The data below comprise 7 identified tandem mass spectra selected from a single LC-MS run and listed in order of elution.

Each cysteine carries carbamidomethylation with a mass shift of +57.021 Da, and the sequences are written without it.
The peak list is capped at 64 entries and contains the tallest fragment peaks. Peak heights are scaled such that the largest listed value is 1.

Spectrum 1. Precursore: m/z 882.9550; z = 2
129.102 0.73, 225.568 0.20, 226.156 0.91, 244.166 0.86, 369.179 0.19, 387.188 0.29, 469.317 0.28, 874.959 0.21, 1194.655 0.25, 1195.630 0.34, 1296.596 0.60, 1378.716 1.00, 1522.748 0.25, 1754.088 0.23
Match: KEEPSPVEEEAAPKPK (confidence 0.90)
Modifications: none
Monoisotopic mass: 1763.8941 Da
Matched peaks:
129.102 0.73 (y1-H2O), 225.568 0.20 (unknown), 226.156 0.91 (y2-H2O), 244.166 0.86 (y2), 369.179 0.19 (b3-H2O), 387.188 0.29 (b3), 469.317 0.28 (y4), 874.959 0.21 (unknown), 1194.655 0.25 (y11), 1195.630 0.34 (unknown), 1296.596 0.60 (b12), 1378.716 1.00 (y13), 1522.748 0.25 (unknown), 1754.088 0.23 (unknown)

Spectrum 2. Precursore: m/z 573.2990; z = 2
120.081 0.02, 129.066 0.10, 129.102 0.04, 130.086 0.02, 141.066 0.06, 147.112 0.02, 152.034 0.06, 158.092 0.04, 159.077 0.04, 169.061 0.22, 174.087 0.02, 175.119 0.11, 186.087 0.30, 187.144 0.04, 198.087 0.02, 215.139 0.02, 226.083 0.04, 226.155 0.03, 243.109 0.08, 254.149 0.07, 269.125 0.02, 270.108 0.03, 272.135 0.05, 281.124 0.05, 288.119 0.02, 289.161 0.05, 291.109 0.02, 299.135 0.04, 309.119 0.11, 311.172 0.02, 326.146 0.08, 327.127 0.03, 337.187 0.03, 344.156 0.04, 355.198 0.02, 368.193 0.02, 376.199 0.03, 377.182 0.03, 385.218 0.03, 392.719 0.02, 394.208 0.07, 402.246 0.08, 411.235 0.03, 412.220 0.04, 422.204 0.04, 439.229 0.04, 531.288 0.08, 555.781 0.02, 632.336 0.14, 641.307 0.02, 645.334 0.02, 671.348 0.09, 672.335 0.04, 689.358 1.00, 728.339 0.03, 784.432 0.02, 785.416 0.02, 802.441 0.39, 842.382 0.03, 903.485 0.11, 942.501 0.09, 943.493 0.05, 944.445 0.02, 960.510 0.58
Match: GQGTIGTEINR (confidence 0.99)
Modifications: none
Monoisotopic mass: 1144.5836 Da
Taxon: Solanum lycopersicum
Matched peaks:
120.081 0.02 (unknown), 129.066 0.10 (unknown), 129.102 0.04 (unknown), 130.086 0.02 (unknown), 141.066 0.06 (internal GT-H2O), 147.112 0.02 (unknown), 152.034 0.06 (unknown), 158.092 0.04 (a2), 159.077 0.04 (internal GT), 169.061 0.22 (b2-NH3), 174.087 0.02 (unknown), 175.119 0.11 (y1), 186.087 0.30 (b2), 187.144 0.04 (internal TI-CO), 198.087 0.02 (unknown), 215.139 0.02 (internal TI), 226.083 0.04 (b3-NH3), 226.155 0.03 (unknown), 243.109 0.08 (b3), 254.149 0.07 (unknown), 269.125 0.02 (unknown), 270.108 0.03 (internal GTE-H2O), 272.135 0.05 (y2-NH3), 281.124 0.05 (unknown), 288.119 0.02 (internal GTE), 289.161 0.05 (y2), 291.109 0.02 (unknown), 299.135 0.04 (unknown), 309.119 0.11 (unknown), 311.172 0.02 (unknown), 326.146 0.08 (b4-H2O), 327.127 0.03 (b4-NH3), 337.187 0.03 (unknown), 344.156 0.04 (b4), 355.198 0.02 (unknown), 368.193 0.02 (unknown), 376.199 0.03 (unknown), 377.182 0.03 (unknown), 385.218 0.03 (y3-NH3), 392.719 0.02 (y7-H2O(2+)), 394.208 0.07 (unknown), 402.246 0.08 (y3), 411.235 0.03 (unknown), 412.220 0.04 (unknown), 422.204 0.04 (unknown), 439.229 0.04 (b5-H2O), 531.288 0.08 (y4), 555.781 0.02 (unknown), 632.336 0.14 (y5), 641.307 0.02 (unknown), 645.334 0.02 (unknown), 671.348 0.09 (y6-H2O), 672.335 0.04 (y6-NH3), 689.358 1.00 (y6), 728.339 0.03 (unknown), 784.432 0.02 (y7-H2O), 785.416 0.02 (y7-NH3), 802.441 0.39 (y7), 842.382 0.03 (unknown), 903.485 0.11 (y8), 942.501 0.09 (y9-H2O), 943.493 0.05 (y9-NH3), 944.445 0.02 (unknown), 960.510 0.58 (y9)

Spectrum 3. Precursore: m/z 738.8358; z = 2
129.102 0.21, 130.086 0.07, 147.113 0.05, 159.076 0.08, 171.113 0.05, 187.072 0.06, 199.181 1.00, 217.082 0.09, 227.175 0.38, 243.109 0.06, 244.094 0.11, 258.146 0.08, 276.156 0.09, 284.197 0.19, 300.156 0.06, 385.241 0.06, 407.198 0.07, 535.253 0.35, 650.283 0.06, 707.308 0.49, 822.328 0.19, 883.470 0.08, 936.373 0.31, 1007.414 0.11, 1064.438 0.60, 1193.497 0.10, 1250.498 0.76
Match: LLGEGANDGDGAMEK (confidence 0.99)
Modifications: none
Monoisotopic mass: 1475.6562 Da
Taxon: Solanum lycopersicum
Matched peaks:
129.102 0.21 (y1-H2O), 130.086 0.07 (y1-NH3), 147.113 0.05 (y1), 159.076 0.08 (internal GE-CO), 171.113 0.05 (internal LG), 187.072 0.06 (internal GE), 199.181 1.00 (a2), 217.082 0.09 (unknown), 227.175 0.38 (b2), 243.109 0.06 (internal GAN), 244.094 0.11 (internal GEG), 258.146 0.08 (y2-H2O), 276.156 0.09 (y2), 284.197 0.19 (b3), 300.156 0.06 (internal LGE), 385.241 0.06 (unknown), 407.198 0.07 (y3), 535.253 0.35 (y5), 650.283 0.06 (y6), 707.308 0.49 (y7), 822.328 0.19 (y8), 883.470 0.08 (unknown), 936.373 0.31 (y9), 1007.414 0.11 (y10), 1064.438 0.60 (y11), 1193.497 0.10 (y12), 1250.498 0.76 (y13)

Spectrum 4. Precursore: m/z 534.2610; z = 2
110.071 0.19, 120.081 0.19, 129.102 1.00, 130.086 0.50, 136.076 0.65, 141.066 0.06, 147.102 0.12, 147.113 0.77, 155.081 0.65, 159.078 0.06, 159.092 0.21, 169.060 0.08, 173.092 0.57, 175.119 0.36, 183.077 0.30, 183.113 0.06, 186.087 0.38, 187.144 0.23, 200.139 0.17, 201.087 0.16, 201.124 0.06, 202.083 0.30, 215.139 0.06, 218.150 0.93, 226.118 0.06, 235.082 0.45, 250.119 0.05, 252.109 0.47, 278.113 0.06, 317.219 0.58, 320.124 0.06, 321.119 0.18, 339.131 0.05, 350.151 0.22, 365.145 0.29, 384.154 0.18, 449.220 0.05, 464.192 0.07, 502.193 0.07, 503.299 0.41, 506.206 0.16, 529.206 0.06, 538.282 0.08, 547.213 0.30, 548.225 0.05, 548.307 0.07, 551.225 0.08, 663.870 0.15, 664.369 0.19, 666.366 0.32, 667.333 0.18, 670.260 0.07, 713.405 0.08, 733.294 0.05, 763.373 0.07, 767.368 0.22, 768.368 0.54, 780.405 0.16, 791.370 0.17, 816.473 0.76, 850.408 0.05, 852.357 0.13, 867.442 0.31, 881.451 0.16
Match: EASNYWVAK (confidence 0.99)
Modifications: none
Monoisotopic mass: 1066.5084 Da
Taxon: Solanum lycopersicum
Matched peaks:
110.071 0.19 (unknown), 120.081 0.19 (unknown), 129.102 1.00 (y1-H2O), 130.086 0.50 (y1-NH3), 136.076 0.65 (immonium Y), 141.066 0.06 (internal AS-H2O), 147.102 0.12 (unknown), 147.113 0.77 (y1), 155.081 0.65 (unknown), 159.078 0.06 (internal AS), 159.092 0.21 (immonium W), 169.060 0.08 (unknown), 173.092 0.57 (a2), 175.119 0.36 (unknown), 183.077 0.30 (b2-H2O), 183.113 0.06 (unknown), 186.087 0.38 (unknown), 187.144 0.23 (unknown), 200.139 0.17 (y2-H2O), 201.087 0.16 (b2), 201.124 0.06 (y2-NH3), 202.083 0.30 (internal SN), 215.139 0.06 (unknown), 218.150 0.93 (y2), 226.118 0.06 (unknown), 235.082 0.45 (unknown), 250.119 0.05 (internal NY-CO), 252.109 0.47 (unknown), 278.113 0.06 (internal NY), 317.219 0.58 (y3), 320.124 0.06 (unknown), 321.119 0.18 (unknown), 339.131 0.05 (unknown), 350.151 0.22 (internal YW), 365.145 0.29 (internal SNY), 384.154 0.18 (b4-H2O), 449.220 0.05 (internal YWV), 464.192 0.07 (internal NYW), 502.193 0.07 (unknown), 503.299 0.41 (y4), 506.206 0.16 (unknown), 529.206 0.06 (unknown), 538.282 0.08 (unknown), 547.213 0.30 (b5-H2O), 548.225 0.05 (unknown), 548.307 0.07 (unknown), 551.225 0.08 (internal SNYW), 663.870 0.15 (unknown), 664.369 0.19 (unknown), 666.366 0.32 (y5), 667.333 0.18 (unknown), 670.260 0.07 (unknown), 713.405 0.08 (unknown), 733.294 0.05 (b6-H2O), 763.373 0.07 (y6-NH3), 767.368 0.22 (unknown), 768.368 0.54 (unknown), 780.405 0.16 (y6), 791.370 0.17 (unknown), 816.473 0.76 (unknown), 850.408 0.05 (y7-NH3), 852.357 0.13 (unknown), 867.442 0.31 (y7), 881.451 0.16 (unknown)

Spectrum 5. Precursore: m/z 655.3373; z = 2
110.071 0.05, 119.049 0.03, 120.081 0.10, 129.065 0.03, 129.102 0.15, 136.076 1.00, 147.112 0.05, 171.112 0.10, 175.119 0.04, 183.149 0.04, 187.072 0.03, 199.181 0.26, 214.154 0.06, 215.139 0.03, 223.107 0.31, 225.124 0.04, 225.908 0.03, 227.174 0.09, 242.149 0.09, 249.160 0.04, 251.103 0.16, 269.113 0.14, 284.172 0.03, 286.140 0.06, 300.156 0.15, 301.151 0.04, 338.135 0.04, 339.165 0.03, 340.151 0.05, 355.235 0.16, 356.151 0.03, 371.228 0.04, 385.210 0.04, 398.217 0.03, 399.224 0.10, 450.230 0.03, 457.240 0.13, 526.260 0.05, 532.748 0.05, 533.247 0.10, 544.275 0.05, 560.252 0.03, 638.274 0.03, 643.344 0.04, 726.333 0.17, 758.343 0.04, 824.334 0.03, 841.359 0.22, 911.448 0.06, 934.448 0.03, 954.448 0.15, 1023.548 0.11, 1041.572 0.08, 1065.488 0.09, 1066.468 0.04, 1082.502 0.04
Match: IGEVVKGDGVSYS (confidence 0.85)
Modifications: none
Monoisotopic mass: 1308.6561 Da
Taxon: Solanum lycopersicum
Matched peaks:
110.071 0.05 (unknown), 119.049 0.03 (unknown), 120.081 0.10 (unknown), 129.065 0.03 (unknown), 129.102 0.15 (unknown), 136.076 1.00 (immonium Y), 147.112 0.05 (unknown), 171.112 0.10 (b2), 175.119 0.04 (unknown), 183.149 0.04 (unknown), 187.072 0.03 (unknown), 199.181 0.26 (unknown), 214.154 0.06 (unknown), 215.139 0.03 (unknown), 223.107 0.31 (unknown), 225.124 0.04 (unknown), 225.908 0.03 (unknown), 227.174 0.09 (unknown), 242.149 0.09 (unknown), 249.160 0.04 (unknown), 251.103 0.16 (y2-H2O), 269.113 0.14 (y2), 284.172 0.03 (unknown), 286.140 0.06 (internal GEV), 300.156 0.15 (b3), 301.151 0.04 (internal KGD), 338.135 0.04 (y3-H2O), 339.165 0.03 (unknown), 340.151 0.05 (unknown), 355.235 0.16 (unknown), 356.151 0.03 (y3), 371.228 0.04 (a4), 385.210 0.04 (internal GEVV), 398.217 0.03 (unknown), 399.224 0.10 (b4), 450.230 0.03 (unknown), 457.240 0.13 (unknown), 526.260 0.05 (unknown), 532.748 0.05 (unknown), 533.247 0.10 (unknown), 544.275 0.05 (unknown), 560.252 0.03 (unknown), 638.274 0.03 (unknown), 643.344 0.04 (unknown), 726.333 0.17 (unknown), 758.343 0.04 (unknown), 824.334 0.03 (unknown), 841.359 0.22 (unknown), 911.448 0.06 (y9), 934.448 0.03 (unknown), 954.448 0.15 (unknown), 1023.548 0.11 (b11-H2O), 1041.572 0.08 (unknown), 1065.488 0.09 (unknown), 1066.468 0.04 (unknown), 1082.502 0.04 (unknown)
Probable second peptide in the scan: LLQIDAPCNHK (2+, m/z 654.84): y1 147.112, b2 227.174, y2 284.172, b3 355.235, y3 398.217, y6 726.333, y7 841.359, y8 954.448, y9 1082.502

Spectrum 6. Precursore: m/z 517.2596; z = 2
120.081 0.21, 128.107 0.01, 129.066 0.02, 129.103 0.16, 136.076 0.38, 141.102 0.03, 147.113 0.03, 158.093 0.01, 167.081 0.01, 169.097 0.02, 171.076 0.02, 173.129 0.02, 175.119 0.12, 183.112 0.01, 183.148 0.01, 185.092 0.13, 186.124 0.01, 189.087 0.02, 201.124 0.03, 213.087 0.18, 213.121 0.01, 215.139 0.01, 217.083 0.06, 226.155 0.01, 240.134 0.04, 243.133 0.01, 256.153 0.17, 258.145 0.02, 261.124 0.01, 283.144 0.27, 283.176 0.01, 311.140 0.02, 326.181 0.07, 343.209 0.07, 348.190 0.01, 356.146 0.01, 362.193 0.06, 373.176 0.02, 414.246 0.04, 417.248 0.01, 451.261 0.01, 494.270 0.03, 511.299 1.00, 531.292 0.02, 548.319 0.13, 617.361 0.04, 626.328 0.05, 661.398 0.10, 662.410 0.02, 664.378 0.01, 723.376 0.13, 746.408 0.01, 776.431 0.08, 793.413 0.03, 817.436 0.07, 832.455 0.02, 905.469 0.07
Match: YFPDPAPAR (confidence 0.99)
Modifications: none
Monoisotopic mass: 1032.5029 Da
Taxon: Solanum lycopersicum
Matched peaks:
120.081 0.21 (immonium F), 128.107 0.01 (unknown), 129.066 0.02 (unknown), 129.103 0.16 (unknown), 136.076 0.38 (immonium Y), 141.102 0.03 (internal PA-CO), 147.113 0.03 (unknown), 158.093 0.01 (y1-NH3), 167.081 0.01 (unknown), 169.097 0.02 (internal PA), 171.076 0.02 (unknown), 173.129 0.02 (unknown), 175.119 0.12 (y1), 183.112 0.01 (unknown), 183.148 0.01 (unknown), 185.092 0.13 (internal PD-CO), 186.124 0.01 (unknown), 189.087 0.02 (unknown), 201.124 0.03 (unknown), 213.087 0.18 (internal PD), 213.121 0.01 (unknown), 215.139 0.01 (unknown), 217.083 0.06 (unknown), 226.155 0.01 (unknown), 240.134 0.04 (internal APA), 243.133 0.01 (unknown), 256.153 0.17 (y5(2+)), 258.145 0.02 (unknown), 261.124 0.01 (unknown), 283.144 0.27 (a2), 283.176 0.01 (unknown), 311.140 0.02 (b2), 326.181 0.07 (y3-NH3), 343.209 0.07 (y3), 348.190 0.01 (unknown), 356.146 0.01 (unknown), 362.193 0.06 (y7(2+)), 373.176 0.02 (unknown), 414.246 0.04 (y4), 417.248 0.01 (unknown), 451.261 0.01 (unknown), 494.270 0.03 (y5-NH3), 511.299 1.00 (y5), 531.292 0.02 (unknown), 548.319 0.13 (unknown), 617.361 0.04 (unknown), 626.328 0.05 (y6), 661.398 0.10 (unknown), 662.410 0.02 (unknown), 664.378 0.01 (unknown), 723.376 0.13 (y7), 746.408 0.01 (unknown), 776.431 0.08 (unknown), 793.413 0.03 (unknown), 817.436 0.07 (unknown), 832.455 0.02 (unknown), 905.469 0.07 (unknown)

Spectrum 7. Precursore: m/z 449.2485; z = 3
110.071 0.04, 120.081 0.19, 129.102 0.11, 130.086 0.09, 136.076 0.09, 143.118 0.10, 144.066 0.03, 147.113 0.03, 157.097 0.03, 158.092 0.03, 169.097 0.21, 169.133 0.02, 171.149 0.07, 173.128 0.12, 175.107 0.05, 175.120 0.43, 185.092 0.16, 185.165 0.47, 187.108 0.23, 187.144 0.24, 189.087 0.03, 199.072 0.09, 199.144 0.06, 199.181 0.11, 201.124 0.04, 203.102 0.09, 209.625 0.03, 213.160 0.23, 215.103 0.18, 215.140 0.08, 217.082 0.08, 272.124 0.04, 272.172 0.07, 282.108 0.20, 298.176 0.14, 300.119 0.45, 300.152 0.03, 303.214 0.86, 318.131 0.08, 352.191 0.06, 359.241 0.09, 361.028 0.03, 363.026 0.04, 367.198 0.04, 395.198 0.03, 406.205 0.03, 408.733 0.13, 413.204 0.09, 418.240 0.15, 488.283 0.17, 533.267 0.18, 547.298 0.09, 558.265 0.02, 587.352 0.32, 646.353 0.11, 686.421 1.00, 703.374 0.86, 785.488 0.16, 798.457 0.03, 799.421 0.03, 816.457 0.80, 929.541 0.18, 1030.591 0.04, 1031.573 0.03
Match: VDTTILGLDDKR (confidence 0.99)
Modifications: none
Monoisotopic mass: 1344.7249 Da
Matched peaks:
110.071 0.04 (unknown), 120.081 0.19 (unknown), 129.102 0.11 (unknown), 130.086 0.09 (unknown), 136.076 0.09 (unknown), 143.118 0.10 (unknown), 144.066 0.03 (unknown), 147.113 0.03 (unknown), 157.097 0.03 (unknown), 158.092 0.03 (y1-NH3), 169.097 0.21 (unknown), 169.133 0.02 (unknown), 171.149 0.07 (unknown), 173.128 0.12 (unknown), 175.107 0.05 (internal TT-CO), 175.120 0.43 (y1), 185.092 0.16 (internal TT-H2O), 185.165 0.47 (unknown), 187.108 0.23 (a2), 187.144 0.24 (internal TI-CO), 189.087 0.03 (internal DT-CO), 199.072 0.09 (internal DT-H2O), 199.144 0.06 (unknown), 199.181 0.11 (unknown), 201.124 0.04 (unknown), 203.102 0.09 (internal TT), 209.625 0.03 (y3(2+)), 213.160 0.23 (unknown), 215.103 0.18 (b2), 215.140 0.08 (internal TI), 217.082 0.08 (internal DT), 272.124 0.04 (unknown), 272.172 0.07 (unknown), 282.108 0.20 (unknown), 298.176 0.14 (unknown), 300.119 0.45 (internal DTT-H2O), 300.152 0.03 (unknown), 303.214 0.86 (y2), 318.131 0.08 (internal DTT), 352.191 0.06 (y6(2+)), 359.241 0.09 (unknown), 361.028 0.03 (unknown), 363.026 0.04 (unknown), 367.198 0.04 (unknown), 395.198 0.03 (unknown), 406.205 0.03 (unknown), 408.733 0.13 (y7(2+)), 413.204 0.09 (unknown), 418.240 0.15 (y3), 488.283 0.17 (unknown), 533.267 0.18 (y4), 547.298 0.09 (unknown), 558.265 0.02 (unknown), 587.352 0.32 (unknown), 646.353 0.11 (y5), 686.421 1.00 (unknown), 703.374 0.86 (y6), 785.488 0.16 (unknown), 798.457 0.03 (unknown), 799.421 0.03 (unknown), 816.457 0.80 (y7), 929.541 0.18 (y8), 1030.591 0.04 (y9), 1031.573 0.03 (unknown)
Probable second peptide in the scan: IVVVEAIR (2+, m/z 449.79): b2 213.160, y3 359.241, y4 488.283, y5 587.352, y6 686.421, y7 785.488

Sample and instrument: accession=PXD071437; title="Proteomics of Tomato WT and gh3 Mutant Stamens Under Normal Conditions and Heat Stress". Taxon: Solanum lycopersicum. Recorded for this sample: strain: Micro-Tom; material: stamens from 10 mm floral buds. Protease used: trypsin. MS/MS acquired on Q Exactive.